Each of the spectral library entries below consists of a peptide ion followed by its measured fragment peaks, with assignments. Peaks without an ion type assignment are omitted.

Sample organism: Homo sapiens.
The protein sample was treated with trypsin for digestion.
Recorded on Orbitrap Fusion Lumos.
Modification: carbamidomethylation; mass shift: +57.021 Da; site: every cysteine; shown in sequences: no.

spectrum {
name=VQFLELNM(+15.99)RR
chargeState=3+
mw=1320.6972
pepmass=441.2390
Product m/z & Height & assignment \\
120.080 & 70 & immonium F \\
175.118 & 29 & y1 \\
200.139 & 7 & a2 \\
211.107 & 15 & b2-NH3 \\
228.134 & 29 & b2 \\
321.197 & 11 & y5-CH4SO^2 \\
353.191 & 11 & y5^2 \\
474.259 & 9 & y7^2 \\
515.793 & 100 & y8-CH4SO^2 \\
547.792 & 61 & y8^2 \\
575.273 & 7 & y4-NH3 \\
579.823 & 18 & y9-CH4SO^2 \\
580.323 & 19 & y9-CH4SO^2 iso1 \\
603.311 & 18 & y9-NH3^2 \\
611.825 & 15 & y9^2 \\
688.364 & 8 & y5-NH3 \\
770.422 & 7 & y6-CH4SO \\
817.398 & 8 & y6-NH3 \\
}
Reliability: 99%

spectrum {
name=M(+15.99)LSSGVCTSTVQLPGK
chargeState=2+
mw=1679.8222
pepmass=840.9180
Product m/z & Height & assignment \\
147.112 & 10 & y1 \\
197.128 & 12 & b2-CH4SO \\
204.134 & 12 & y2 \\
233.131 & 65 & a2 \\
261.126 & 47 & b2 \\
283.175 & 6 & y3-H2O \\
284.160 & 6 & y3-NH3 \\
301.187 & 100 & y3 \\
330.149 & 4 & b3-H2O \\
331.160 & 4 & int(SSGV) \\
348.158 & 15 & b3 \\
414.270 & 21 & y4 \\
474.204 & 6 & b5-H2O \\
492.208 & 6 & b5 \\
525.303 & 5 & y5-NH3 \\
527.282 & 4 & b6-CH4SO \\
542.328 & 9 & y5 \\
563.282 & 6 & a6 \\
591.284 & 4 & b6 \\
641.386 & 5 & y6 \\
742.447 & 6 & y7 \\
829.471 & 8 & y8 \\
930.513 & 13 & y9 \\
1090.544 & 31 & y10 \\
1189.614 & 6 & y11 \\
1333.660 & 13 & y13 \\
1420.690 & 20 & y14 \\
}
Reliability: 99%